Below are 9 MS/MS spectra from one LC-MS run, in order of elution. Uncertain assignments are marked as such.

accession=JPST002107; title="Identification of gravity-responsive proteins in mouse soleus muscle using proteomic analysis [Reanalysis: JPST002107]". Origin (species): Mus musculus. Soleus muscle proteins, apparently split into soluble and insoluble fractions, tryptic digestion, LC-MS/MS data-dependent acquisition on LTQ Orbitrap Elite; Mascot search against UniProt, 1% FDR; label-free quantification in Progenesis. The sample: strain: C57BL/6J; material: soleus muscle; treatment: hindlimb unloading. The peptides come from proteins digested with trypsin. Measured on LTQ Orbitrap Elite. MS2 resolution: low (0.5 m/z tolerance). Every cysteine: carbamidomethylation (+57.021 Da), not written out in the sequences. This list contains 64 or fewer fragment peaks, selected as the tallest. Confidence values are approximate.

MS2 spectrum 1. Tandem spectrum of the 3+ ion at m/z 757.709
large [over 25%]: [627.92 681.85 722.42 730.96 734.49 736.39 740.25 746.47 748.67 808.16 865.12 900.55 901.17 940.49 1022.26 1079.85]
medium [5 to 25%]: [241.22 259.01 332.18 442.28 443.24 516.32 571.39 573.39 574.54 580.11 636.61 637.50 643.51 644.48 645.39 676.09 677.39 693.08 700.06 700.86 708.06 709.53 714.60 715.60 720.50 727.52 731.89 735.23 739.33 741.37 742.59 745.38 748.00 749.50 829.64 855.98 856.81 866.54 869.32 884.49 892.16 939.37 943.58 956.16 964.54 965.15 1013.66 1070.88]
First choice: LDDQANFNVSLTNHRGENVK
Confidence in the match: 0.99
Taxon: Mus musculus
Precursor neutral mass: 2270.105 Da
Identified fragments: {"627.92": "y11++", "643.51": "y17+++", "677.39": "y12++", "681.85": "y18+++", "708.06": "b13-H2O++", "734.49": "y13++", "808.16": "y14++", "865.12": "y15++", "900.55": "y16++", "964.54": "y17++", "1022.26": "y18++", "1079.85": "y19++"}

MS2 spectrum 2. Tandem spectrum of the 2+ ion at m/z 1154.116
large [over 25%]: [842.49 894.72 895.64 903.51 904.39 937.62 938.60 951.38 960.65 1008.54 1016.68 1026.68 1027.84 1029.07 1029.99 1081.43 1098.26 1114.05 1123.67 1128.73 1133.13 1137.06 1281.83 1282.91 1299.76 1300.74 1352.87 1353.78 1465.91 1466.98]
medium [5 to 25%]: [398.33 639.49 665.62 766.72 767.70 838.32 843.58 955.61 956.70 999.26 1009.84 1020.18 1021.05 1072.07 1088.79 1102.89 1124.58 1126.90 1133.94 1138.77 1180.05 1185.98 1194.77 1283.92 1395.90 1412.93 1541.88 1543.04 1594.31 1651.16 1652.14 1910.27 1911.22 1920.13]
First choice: IHFGTTGKLASADIETYLLEK
Confidence in the match: 0.99
Precursor neutral mass: 2306.217 Da
Identified fragments: {"398.33": "b3", "639.49": "b6-H2O", "665.62": "y5", "766.72": "y6", "842.49": "b8", "843.58": "b8 13C", "895.64": "y7", "937.62": "b9-H2O", "955.61": "b9", "1008.54": "y8", "1016.68": "b19++", "1020.18": "y19-H2O++", "1026.68": "b10", "1027.84": "b10 13C", "1029.07": "y19++", "1081.43": "b20++", "1088.79": "y20-H2O++", "1123.67": "y9", "1124.58": "y9 13C", "1194.77": "y10", "1281.83": "y11", "1282.91": "y11 13C", "1299.76": "b13", "1300.74": "b13 13C", "1352.87": "y12", "1353.78": "y12 13C", "1395.90": "b14-NH3", "1412.93": "b14", "1465.91": "y13", "1466.98": "y13 13C", "1541.88": "b15", "1543.04": "b15 13C", "1651.16": "y15", "1652.14": "y15 13C", "1910.27": "y18", "1911.22": "y18 13C"}

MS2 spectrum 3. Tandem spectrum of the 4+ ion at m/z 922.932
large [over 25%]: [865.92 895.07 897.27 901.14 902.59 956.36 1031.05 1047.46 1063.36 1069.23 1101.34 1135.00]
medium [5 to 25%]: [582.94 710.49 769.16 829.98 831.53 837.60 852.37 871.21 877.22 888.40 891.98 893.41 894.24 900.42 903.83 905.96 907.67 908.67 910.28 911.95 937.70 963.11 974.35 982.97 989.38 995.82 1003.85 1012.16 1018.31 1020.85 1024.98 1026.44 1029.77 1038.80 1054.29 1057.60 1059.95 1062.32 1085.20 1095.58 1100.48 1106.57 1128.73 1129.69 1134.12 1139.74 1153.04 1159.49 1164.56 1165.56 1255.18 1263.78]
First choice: CQTLVSDADYRNYLHQWTCLPDQNDVIHAR
Confidence in the match: 0.90
Taxon: Mus musculus
Precursor neutral mass: 3687.699 Da
Identified fragments: {"582.94": "y10++", "710.49": "y6", "982.97": "b16++", "995.82": "y16++", "1164.56": "y10", "1165.56": "y10 13C"}

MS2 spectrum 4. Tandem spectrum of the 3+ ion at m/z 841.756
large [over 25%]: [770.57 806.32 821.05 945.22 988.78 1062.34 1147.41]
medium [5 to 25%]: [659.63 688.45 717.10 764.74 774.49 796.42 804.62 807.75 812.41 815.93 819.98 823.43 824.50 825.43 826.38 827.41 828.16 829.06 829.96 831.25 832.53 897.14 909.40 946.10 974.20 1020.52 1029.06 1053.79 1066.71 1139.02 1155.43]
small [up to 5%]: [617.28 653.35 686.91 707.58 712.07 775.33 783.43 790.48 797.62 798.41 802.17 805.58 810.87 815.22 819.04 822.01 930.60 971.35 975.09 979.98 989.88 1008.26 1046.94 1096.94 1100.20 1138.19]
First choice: LTWFSPEDDGGSPITNYVIQKR
Confidence in the match: 0.90
Taxon: Mus musculus
Precursor neutral mass: 2522.246 Da
Identified fragments: {"770.57": "y20+++", "806.32": "y6", "945.22": "y17++", "988.78": "y18++", "1062.34": "y19++", "1155.43": "y20++"}

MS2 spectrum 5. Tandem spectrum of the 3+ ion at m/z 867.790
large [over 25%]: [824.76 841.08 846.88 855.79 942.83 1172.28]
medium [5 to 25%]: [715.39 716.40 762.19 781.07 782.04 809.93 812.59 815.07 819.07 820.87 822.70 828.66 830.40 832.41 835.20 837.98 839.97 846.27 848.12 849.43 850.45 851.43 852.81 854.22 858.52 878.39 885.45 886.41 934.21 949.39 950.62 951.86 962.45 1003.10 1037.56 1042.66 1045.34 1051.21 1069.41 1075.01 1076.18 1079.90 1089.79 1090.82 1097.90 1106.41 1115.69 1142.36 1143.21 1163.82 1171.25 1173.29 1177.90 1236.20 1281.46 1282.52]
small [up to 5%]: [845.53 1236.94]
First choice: NM[Oxidation]EQTVKDLQLRLDEAEQLALK
Confidence in the match: 0.90
Taxon: Mus musculus
Precursor neutral mass: 2600.348 Da
Identified fragments: {"820.87": "y14++", "830.40": "b7-NH3", "851.43": "b14++", "962.45": "b8", "1079.90": "b18++", "1106.41": "y19++"}

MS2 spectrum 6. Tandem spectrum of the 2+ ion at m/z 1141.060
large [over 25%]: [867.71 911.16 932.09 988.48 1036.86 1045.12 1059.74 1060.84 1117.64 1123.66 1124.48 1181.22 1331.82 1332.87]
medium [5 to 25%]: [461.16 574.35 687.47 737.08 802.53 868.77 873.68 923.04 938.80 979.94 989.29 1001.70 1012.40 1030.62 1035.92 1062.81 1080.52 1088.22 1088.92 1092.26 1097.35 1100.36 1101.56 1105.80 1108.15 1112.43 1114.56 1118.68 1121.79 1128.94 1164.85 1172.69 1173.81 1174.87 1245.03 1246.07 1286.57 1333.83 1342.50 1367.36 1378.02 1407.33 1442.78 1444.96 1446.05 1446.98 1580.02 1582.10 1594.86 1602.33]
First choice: [Gln->pyro-Glu]-QAYDLQSDNVYKADLQWLK
Confidence in the match: 0.99
Taxon: Mus musculus
Precursor neutral mass: 2280.105 Da
Identified fragments: {"461.16": "b4", "574.35": "b5 or y4", "687.47": "y5", "802.53": "y6", "873.68": "y7", "911.16": "y15++", "1001.70": "y8", "1117.64": "b10", "1118.68": "b10 13C", "1164.85": "y9", "1378.02": "y11", "1580.02": "y13", "1594.86": "b14"}

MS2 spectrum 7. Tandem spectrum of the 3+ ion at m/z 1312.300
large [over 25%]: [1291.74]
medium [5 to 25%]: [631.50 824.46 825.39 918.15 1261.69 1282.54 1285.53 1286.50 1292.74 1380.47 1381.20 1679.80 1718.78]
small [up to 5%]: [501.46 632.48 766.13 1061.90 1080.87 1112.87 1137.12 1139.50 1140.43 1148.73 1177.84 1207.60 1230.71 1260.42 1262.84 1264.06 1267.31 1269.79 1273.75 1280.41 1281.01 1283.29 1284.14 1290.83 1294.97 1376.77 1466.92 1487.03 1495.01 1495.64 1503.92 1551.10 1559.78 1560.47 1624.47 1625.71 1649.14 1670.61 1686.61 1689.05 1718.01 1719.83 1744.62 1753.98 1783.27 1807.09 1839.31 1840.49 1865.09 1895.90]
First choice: M[Oxidation]VALMQEKNDLQLQVQSEADSLADAEERCDQLIK
Confidence in the match: 0.45
Close rivals: MVALM[Oxidation]QEKNDLQLQVQSEADSLADAEERCDQLIK (confidence 0.40)
Taxon: Mus musculus
Precursor neutral mass: 3933.878 Da
Identified fragments (best match): {"501.46": "y4", "631.50": "y10++", "1261.69": "y10", "1262.84": "y10 13C", "1280.41": "b23++", "1376.77": "y11", "1380.47": "y24++", "1495.01": "y26++", "1718.01": "b30++"}

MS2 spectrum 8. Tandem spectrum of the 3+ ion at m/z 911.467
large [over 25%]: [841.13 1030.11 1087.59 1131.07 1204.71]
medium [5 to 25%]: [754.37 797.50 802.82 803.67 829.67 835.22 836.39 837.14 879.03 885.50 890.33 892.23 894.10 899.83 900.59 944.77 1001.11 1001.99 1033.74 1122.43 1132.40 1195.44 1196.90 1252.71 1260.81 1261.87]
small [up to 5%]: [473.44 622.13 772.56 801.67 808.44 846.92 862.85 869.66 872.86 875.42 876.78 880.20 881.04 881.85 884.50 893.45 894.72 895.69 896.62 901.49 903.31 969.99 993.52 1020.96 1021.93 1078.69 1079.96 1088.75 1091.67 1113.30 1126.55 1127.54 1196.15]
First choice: VLLFSDGNSQGATAEAIEKAVQEAQR
Confidence in the match: 0.90
Taxon: Mus musculus
Precursor neutral mass: 2731.379 Da
Identified fragments: {"473.44": "b4", "841.13": "y24+++", "1001.11": "y19++", "1260.81": "y24++"}

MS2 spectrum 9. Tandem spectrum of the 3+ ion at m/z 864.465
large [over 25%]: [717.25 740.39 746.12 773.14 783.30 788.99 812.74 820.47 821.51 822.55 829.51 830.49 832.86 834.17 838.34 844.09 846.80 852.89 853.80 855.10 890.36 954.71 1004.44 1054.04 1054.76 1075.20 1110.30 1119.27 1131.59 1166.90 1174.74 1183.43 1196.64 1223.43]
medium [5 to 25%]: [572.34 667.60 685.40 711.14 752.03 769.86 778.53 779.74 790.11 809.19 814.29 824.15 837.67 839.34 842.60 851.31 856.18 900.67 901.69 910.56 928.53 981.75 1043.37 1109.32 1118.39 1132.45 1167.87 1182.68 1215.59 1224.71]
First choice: NLEQTVKDLQHRLDEAEQLALK
Confidence in the match: 0.99
Precursor neutral mass: 2590.373 Da
Identified fragments: {"572.34": "y5", "685.40": "b6", "746.12": "y19+++", "832.86": "y14++", "890.36": "y15++", "910.56": "b15++ or b8-H2O", "928.53": "b8", "1054.04": "y18++", "1118.39": "y19++", "1166.90": "b20++", "1182.68": "y20++", "1223.43": "b21++"}